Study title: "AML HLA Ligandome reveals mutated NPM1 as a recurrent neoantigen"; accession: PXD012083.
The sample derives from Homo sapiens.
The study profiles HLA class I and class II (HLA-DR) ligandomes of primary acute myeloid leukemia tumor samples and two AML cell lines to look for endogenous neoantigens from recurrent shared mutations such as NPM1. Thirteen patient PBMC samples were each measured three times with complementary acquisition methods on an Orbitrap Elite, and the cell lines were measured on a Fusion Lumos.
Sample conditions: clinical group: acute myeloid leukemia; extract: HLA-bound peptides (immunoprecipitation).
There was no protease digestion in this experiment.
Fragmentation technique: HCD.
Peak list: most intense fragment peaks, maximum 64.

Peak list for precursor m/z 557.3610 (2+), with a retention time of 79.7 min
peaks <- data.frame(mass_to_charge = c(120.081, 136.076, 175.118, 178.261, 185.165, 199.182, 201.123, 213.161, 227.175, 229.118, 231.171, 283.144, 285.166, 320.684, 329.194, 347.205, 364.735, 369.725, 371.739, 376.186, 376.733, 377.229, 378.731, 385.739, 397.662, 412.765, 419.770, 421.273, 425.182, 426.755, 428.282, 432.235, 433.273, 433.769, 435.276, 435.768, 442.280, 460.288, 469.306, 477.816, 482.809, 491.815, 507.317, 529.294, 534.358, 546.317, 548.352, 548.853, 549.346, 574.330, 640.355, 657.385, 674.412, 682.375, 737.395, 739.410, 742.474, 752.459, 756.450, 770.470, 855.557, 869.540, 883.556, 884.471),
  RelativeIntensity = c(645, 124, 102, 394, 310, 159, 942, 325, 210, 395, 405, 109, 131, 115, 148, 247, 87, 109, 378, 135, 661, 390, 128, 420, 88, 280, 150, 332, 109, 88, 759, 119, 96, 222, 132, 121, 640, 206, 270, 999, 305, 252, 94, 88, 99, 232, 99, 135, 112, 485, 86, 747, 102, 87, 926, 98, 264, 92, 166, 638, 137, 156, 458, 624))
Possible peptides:
#1 QRFPKILVL [very strong]
Calculated mass: 1112.7070 Da
Mass error: +0.4 ppm
Bond coverage: 7 of 8
Organism: Homo sapiens
Labelled peaks:
Imm-F	120.081
y2-H2O	213.161
y2	231.171
b2	285.166
b5-NH3++	320.684
b5++	329.194
b6-H2O++	376.733
b6-NH3++	377.229
b6++	385.739
b3	432.235
b7-H2O++	433.273
b7-NH3++	433.769
b7++	442.280
b8-H2O++	482.809
b8++	491.815
b4	529.294
prec-H2O++	548.352
prec-NH3++	548.853
b5-NH3	640.355
b5	657.385
a6	742.474
b6-H2O	752.459
b6	770.470
a7	855.557
b7	883.556